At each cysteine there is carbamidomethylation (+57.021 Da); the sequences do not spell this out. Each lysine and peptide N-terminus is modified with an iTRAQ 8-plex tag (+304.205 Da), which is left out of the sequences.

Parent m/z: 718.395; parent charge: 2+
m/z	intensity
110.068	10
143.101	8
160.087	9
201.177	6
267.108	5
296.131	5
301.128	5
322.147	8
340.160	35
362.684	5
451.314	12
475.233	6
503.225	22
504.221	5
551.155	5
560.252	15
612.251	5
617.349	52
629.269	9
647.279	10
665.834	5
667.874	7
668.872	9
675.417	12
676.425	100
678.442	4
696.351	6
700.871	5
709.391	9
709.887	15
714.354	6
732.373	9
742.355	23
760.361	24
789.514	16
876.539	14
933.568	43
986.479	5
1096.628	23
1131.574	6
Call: GRASSLCGPAR
Probability correct: 30%
Measured neutral mass: 1434.775 Da
Peak identities:
110.068	10	unassigned
143.101	8	unassigned
160.087	9	unassigned
201.177	6	unassigned
267.108	5	unassigned
296.131	5	unassigned
301.128	5	unassigned
322.147	8	unassigned
340.160	35	unassigned
362.684	5	unassigned
451.314	12	unassigned
475.233	6	unassigned
503.225	22	unassigned
504.221	5	unassigned
551.155	5	unassigned
560.252	15	y5
612.251	5	unassigned
617.349	52	unassigned
629.269	9	unassigned
647.279	10	unassigned
665.834	5	unassigned
667.874	7	unassigned
668.872	9	unassigned
675.417	12	unassigned
676.425	100	b4
678.442	4	unassigned
696.351	6	unassigned
700.871	5	unassigned
709.391	9	p-H2O(2+)
709.887	15	p-NH3(2+)
714.354	6	unassigned
732.373	9	unassigned
742.355	23	y7-H2O
760.361	24	y7
789.514	16	unassigned
876.539	14	b6
933.568	43	unassigned
986.479	5	unassigned
1096.628	23	unassigned
1131.574	6	unassigned

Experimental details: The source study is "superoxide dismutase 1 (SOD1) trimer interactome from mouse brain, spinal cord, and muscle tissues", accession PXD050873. Sample: Mus musculus. Peptides were produced with trypsin as the protease. MS/MS acquired on 5800 TOF/TOF.